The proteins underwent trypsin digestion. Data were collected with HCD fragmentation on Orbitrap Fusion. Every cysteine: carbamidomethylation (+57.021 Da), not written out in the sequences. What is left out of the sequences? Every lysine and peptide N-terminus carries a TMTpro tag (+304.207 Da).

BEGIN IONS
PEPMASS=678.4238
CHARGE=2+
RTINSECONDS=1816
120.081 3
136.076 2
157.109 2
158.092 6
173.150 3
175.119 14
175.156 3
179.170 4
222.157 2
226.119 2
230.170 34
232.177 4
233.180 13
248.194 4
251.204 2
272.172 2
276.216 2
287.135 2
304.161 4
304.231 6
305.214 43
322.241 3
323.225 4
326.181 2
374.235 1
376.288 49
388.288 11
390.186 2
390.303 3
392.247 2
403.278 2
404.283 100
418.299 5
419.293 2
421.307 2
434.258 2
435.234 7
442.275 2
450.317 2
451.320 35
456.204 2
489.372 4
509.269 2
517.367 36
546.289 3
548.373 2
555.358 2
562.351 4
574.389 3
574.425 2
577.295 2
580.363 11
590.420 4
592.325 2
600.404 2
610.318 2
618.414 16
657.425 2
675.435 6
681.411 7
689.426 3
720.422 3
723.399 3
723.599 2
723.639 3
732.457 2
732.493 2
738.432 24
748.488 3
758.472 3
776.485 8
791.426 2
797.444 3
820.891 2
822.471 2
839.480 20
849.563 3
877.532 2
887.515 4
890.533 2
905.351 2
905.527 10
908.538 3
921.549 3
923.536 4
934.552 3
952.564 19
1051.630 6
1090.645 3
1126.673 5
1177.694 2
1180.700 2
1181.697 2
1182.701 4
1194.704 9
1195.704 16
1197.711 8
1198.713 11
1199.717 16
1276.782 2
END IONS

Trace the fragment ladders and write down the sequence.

The precursor at m/z 678.4238, charge 2+, has a neutral mass of 1354.833 Da.

y-ion ladder, read starting at the C-terminus, from H2O plus a proton (19.018):
y1 451.320: +432.302 = K(+304.21)
y2 580.363: +129.043 = E
y3 681.411: +101.048 = T
y4 738.432: +57.021 = G
y5 839.480: +101.048 = T
y6 952.564: +113.084 = L/I
Final y -> MH+: 403.28 = V with the terminal +304.21

Series: b; read from: N-terminus; start: a proton (1.007):
b1 404.283: +403.276 = V with the terminal +304.21
b2 517.367: +113.084 = L/I
b3 618.414: +101.047 = T
b4 675.435: +57.021 = G
b5 776.485: +101.050 = T
b6 905.527: +129.042 = E
Remaining mass between the last b ion and MH+ - H2O: 432.30 = K(+304.21)

The matching peptide is VLTGTEK; 1354.832 Da is its calculated mass. Caveat: nothing in these steps tells L from I.

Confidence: very strong
Fragment matches: y1 = 451.320, y2 = 580.363, y3 = 681.411, y4 = 738.432, y5 = 839.480, y6 = 952.564, b1 = 404.283, b2 = 517.367, b3 = 618.414, b4 = 675.435, b5 = 776.485, b6 = 905.527, y2-H2O = 562.351, y4-H2O = 720.422, y6-H2O = 934.552, b3-H2O = 600.404, b4-H2O = 657.425, b5-H2O = 758.472, b6-H2O = 887.515, a1 = 376.288, a2 = 489.372, a3 = 590.420, a5 = 748.488, a6 = 877.532, cleaved tag = 305.214